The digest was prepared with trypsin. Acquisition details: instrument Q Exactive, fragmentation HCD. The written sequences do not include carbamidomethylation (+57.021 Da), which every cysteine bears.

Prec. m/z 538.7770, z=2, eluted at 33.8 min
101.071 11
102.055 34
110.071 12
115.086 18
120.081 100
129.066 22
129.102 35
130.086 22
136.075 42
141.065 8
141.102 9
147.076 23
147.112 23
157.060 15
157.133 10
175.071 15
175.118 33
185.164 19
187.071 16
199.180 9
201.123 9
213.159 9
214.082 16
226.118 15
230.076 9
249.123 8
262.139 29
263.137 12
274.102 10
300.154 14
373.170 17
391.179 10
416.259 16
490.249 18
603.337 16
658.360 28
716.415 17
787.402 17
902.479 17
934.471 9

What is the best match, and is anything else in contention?
SSGEIIVEDK - 0.99

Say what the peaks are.
imm E 102.055 | y1-18 129.102 | y1-17 130.086 | a2 147.076 | y1 147.112 | b2-18 157.060 | b2 175.071 | b3-18 214.082 | y2 262.139 | int SGE 274.102 | int GEI 300.154 | y3-18 373.170 | y3 391.179 | y4 490.249 | y5 603.337 | y6 716.415 | y8 902.479

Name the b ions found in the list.
b2.

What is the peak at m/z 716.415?
The peak at m/z 716.415 comes from y6, that is, the last 6 residues (IIVEDK), charge 1+.

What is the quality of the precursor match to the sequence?
We calculate m/z 538.7771, so the error is -0.3 ppm.